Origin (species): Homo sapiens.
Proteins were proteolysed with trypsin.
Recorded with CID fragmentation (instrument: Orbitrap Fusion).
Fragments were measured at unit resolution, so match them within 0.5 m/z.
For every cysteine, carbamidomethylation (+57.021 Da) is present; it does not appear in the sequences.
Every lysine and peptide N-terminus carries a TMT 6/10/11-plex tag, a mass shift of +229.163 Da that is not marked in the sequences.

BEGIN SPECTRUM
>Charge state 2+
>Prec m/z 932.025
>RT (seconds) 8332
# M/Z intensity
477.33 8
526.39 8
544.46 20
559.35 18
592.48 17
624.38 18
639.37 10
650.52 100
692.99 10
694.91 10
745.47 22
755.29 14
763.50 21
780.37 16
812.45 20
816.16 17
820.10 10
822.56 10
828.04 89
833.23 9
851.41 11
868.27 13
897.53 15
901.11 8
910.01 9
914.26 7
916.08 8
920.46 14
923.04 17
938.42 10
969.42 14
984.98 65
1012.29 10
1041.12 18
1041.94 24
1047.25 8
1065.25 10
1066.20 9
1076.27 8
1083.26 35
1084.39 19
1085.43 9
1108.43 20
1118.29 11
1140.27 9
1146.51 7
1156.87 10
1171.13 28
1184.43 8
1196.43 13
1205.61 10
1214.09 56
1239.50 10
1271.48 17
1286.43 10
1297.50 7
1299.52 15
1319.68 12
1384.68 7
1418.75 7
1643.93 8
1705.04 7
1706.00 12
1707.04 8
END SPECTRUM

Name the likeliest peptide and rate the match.
NTFYGLSAGVFTK - firm

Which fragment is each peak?
y2 477.33
y8(2+) 526.39
b3 592.48
y3 624.38
b4 755.29
y5 780.37
b5 812.45
y6 851.41
y7-H2O 920.46
parent-H2O(2+) 923.04
y7 938.42
b7 1012.29
b8 1083.26
b8+i 1084.39
y9 1108.43
b10 1239.50
y10 1271.48
y11 1418.75

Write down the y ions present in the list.
y2, y3, y5, y6, y7, y8, y9, y10 and y11.